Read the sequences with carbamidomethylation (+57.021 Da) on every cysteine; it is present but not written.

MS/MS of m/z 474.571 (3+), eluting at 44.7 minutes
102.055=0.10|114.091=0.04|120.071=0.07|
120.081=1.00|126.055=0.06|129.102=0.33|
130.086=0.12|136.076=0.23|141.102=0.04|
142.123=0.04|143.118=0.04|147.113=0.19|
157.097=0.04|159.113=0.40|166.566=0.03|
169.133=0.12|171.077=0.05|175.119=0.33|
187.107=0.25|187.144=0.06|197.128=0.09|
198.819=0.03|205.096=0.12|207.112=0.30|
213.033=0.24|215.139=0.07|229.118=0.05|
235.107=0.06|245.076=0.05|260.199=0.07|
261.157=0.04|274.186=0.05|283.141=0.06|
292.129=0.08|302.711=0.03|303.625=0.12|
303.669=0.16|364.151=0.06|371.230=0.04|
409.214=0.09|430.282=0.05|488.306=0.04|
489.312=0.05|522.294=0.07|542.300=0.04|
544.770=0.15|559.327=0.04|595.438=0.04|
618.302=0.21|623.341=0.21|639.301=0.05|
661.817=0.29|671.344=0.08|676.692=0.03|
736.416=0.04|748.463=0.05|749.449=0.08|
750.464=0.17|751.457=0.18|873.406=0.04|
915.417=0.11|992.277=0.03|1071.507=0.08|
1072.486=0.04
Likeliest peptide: VSFGVDEEERVR, probability 99%
Modifications: none | Formula: C60H96N18O22 | Theoretical neutral mass: 1420.6947 Da | Intensity explained: 56% | Cleavages seen: 8 of 11 | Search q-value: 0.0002 | Precursor neutral mass: 1420.691 Da | Order not fixed by the main ion series: G4-D6
Matched peaks: 175.119 is y1 | 274.186 is y2 | 430.282 is y3 | 559.327 is y4 | 409.214 is y6(2+) | 544.770 is y9(2+) | 618.302 is y10(2+) | 661.817 is y11(2+) | 187.107 is b2 | 542.300 is y4-17 | 671.344 is y5-17 | 915.417 is y7-17 | 1071.507 is y9-17 | 159.113 is a2 | 129.102 is internal GV-28 | 157.097 is internal GV | 205.096 is internal FG | 207.112 is internal SF-28 | 235.107 is internal SF | 245.076 is internal DE | 292.129 is internal SFG | 102.055 is E immonium | 120.081 is F immonium

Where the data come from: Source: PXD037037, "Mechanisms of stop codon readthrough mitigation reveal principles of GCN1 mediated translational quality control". The study's record names Caenorhabditis elegans and Homo sapiens. Proteolysis: trypsin. Which instrument and fragmentation? Q Exactive HF and HCD.